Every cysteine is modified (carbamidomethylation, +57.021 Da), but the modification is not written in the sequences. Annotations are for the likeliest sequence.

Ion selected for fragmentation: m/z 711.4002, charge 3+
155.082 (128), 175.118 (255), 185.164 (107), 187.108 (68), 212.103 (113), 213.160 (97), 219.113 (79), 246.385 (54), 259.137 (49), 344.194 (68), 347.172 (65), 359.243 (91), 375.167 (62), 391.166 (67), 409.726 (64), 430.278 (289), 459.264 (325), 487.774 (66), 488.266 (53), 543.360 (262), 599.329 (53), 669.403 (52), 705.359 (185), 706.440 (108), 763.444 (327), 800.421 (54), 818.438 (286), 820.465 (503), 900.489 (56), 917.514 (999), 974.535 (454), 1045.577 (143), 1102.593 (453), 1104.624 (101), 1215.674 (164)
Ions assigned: 155.082 (int(GP)); 175.118 (y_1); 185.164 (int(VL-CO)); 212.103 (int(GPG)); 213.160 (int(VL)); 344.194 (b_3); 359.243 (y_3); 375.167 (int(PGGY)); 409.726 (b_7(2+)); 430.278 (y_4); 459.264 (b_8(2+)); 487.774 (y_10(2+)); 543.360 (y_5); 599.329 (b_12-H2O(2+)); 705.359 (b_6); 763.444 (y_7); 800.421 (b_7-H2O); 818.438 (b_7); 820.465 (y_8); 900.489 (b_8-NH3); 917.514 (b_8); 974.535 (y_10); 1045.577 (y_11); 1102.593 (y_12); 1215.674 (b_12)
Candidate: SKQFDVLVIGAGPGGYIAAIR
Estimated confidence: almost certain
Modified residues: none
Theoretical neutral mass: 2131.1790 Da
Error: -0.1 ppm
Explained intensity: 89%
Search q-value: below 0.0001
Taxon: Cupriavidus metallidurans
Precursor neutral mass: 2131.179 Da

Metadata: The analysed material came from Cupriavidus metallidurans CH34. The enzyme used for digestion was trypsin. The measurements used Orbitrap Exploris 480 as the mass spectrometer and HCD for fragmentation.